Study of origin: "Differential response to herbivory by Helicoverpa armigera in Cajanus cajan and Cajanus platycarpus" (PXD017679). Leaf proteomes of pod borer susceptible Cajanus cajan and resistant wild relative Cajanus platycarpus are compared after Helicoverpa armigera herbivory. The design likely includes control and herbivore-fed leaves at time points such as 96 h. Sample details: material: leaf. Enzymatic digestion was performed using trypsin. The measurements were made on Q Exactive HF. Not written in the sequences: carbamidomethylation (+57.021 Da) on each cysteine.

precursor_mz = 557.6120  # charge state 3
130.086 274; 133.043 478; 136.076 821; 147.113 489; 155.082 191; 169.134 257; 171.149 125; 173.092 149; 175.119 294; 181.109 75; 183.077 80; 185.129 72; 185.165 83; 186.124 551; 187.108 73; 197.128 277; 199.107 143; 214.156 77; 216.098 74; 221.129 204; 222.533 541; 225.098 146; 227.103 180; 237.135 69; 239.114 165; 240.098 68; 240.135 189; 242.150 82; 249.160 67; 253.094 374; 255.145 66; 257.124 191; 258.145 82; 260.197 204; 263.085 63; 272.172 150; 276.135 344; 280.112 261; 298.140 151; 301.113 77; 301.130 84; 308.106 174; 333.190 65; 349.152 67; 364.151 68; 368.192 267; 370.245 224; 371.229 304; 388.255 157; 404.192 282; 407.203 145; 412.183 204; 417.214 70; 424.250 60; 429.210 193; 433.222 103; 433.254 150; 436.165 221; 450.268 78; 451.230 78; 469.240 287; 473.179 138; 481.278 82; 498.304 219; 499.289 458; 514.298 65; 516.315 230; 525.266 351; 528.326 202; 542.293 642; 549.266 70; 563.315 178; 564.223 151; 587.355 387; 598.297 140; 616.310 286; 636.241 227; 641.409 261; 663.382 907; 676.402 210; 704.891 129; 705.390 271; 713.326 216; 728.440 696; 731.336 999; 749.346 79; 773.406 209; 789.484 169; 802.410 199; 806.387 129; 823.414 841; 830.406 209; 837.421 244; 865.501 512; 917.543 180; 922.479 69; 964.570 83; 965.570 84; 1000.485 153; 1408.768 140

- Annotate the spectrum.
  147.11 y1 | 260.20 y2 | 388.26 y3 | 516.32 y4 | 663.38 y5 | 823.41 y6 | 922.48 y7 | 749.35 b7 | 130.09 y1-NH3 | 370.25 y3-H2O | 371.23 y3-NH3 | 498.30 y4-H2O | 499.29 y4-NH3 | 806.39 y6-NH3 | 183.08 b2-H2O | 240.10 b3-H2O | 368.19 b4-H2O | 469.24 b5-H2O | 616.31 b6-H2O | 731.34 b7-H2O | 830.41 b8-H2O | 173.09 a2 | 364.15 internal-TFD | 404.19 internal-FQQ | 436.17 internal-CFQ | 564.22 internal-CFQQ | 133.04 C(cam) immonium

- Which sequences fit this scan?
  EAGKTFDVCFQQLK (prob. 99%)
Probable second peptide in the scan: VVQLISSTLR (2+), giving 175.12 y1 | 563.32 y5 | 676.40 y6 | 789.48 y7 | 917.54 y8